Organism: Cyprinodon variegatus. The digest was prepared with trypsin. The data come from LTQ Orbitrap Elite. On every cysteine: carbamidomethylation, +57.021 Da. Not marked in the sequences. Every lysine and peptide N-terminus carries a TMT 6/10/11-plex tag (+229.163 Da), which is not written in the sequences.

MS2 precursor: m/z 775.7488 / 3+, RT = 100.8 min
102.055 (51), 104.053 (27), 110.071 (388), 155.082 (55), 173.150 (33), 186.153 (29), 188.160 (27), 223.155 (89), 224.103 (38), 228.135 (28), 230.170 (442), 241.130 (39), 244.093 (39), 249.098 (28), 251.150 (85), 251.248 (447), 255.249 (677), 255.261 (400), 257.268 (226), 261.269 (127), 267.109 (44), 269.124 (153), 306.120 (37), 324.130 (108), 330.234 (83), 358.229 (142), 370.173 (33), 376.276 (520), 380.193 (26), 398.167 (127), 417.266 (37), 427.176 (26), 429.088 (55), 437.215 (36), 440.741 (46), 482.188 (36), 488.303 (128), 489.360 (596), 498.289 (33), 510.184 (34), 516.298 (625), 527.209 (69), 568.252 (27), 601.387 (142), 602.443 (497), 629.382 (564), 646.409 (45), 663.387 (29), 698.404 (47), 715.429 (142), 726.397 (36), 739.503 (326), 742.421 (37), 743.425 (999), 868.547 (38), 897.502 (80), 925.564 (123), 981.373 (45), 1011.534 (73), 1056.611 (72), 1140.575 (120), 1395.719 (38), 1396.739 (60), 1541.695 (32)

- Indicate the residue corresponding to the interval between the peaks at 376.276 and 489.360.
  With a residue mass of 113.084, leucine or isoleucine (L/I) matches the gap of 113.084.

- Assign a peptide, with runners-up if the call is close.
  QSALNPGNEEMGEHLIK - 99%

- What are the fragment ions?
  102.055: imm E; 104.053: imm M; 110.071: imm H; 155.082: internal-PG; 223.155: internal-HL-28; 228.135: internal-LN; 230.170: cleaved tag; 244.093: internal-NE; 249.098: internal-EH-18; 251.150: internal-HL; 267.109: internal-EH; 269.124: internal-NPG; 306.120: internal-GEH-18; 324.130: internal-GEH; 330.234: a1; 358.229: b1; 376.276: y1; 380.193: internal-EHL; 398.167: internal-PGNE; 417.266: a2; 437.215: internal-GEHL; 488.303: a3; 489.360: y2; 498.289: b3-18; 516.298: b3; 527.209: internal-PGNEE; 601.387: a4; 602.443: y3; 629.382: b4; 715.429: a5; 726.397: b5-17; 739.503: y4; 743.425: b5; 868.547: y5; 897.502: b7; 925.564: y6; 1011.534: b8; 1056.611: y7; 1140.575: b9

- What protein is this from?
  4-hydroxyphenylpyruvate dioxygenase (A0A3Q2E635), residues 72 to 88; number of other genes with the same peptide: 2.